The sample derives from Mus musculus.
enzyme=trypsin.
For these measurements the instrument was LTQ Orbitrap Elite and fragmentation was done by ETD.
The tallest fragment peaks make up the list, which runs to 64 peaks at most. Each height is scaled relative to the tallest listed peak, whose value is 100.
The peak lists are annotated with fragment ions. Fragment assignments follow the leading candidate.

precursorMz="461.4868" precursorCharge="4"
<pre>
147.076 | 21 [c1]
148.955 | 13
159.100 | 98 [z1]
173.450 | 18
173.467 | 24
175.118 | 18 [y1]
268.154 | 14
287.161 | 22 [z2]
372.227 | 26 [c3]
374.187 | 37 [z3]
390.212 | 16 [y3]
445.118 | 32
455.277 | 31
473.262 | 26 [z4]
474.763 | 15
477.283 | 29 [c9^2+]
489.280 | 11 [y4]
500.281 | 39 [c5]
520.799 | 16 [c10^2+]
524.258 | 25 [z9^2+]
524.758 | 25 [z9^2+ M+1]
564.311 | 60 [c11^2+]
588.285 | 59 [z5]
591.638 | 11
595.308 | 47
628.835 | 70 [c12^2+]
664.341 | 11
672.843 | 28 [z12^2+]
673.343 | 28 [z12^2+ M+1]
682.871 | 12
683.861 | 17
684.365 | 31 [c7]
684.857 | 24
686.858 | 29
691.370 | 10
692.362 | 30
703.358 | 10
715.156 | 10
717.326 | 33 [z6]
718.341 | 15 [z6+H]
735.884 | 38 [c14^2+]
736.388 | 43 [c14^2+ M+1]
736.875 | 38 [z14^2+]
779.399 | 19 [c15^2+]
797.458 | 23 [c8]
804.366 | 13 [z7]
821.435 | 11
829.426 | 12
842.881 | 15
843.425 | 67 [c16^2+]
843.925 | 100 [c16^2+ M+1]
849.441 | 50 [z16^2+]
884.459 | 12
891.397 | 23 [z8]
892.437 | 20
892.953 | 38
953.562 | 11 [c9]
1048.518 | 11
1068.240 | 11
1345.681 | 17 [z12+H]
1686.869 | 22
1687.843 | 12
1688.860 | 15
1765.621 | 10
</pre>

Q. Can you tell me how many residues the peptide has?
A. Number of residues: 17.

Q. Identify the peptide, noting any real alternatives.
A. {"EKPAGSPIRSSEDVSQR": "99%"}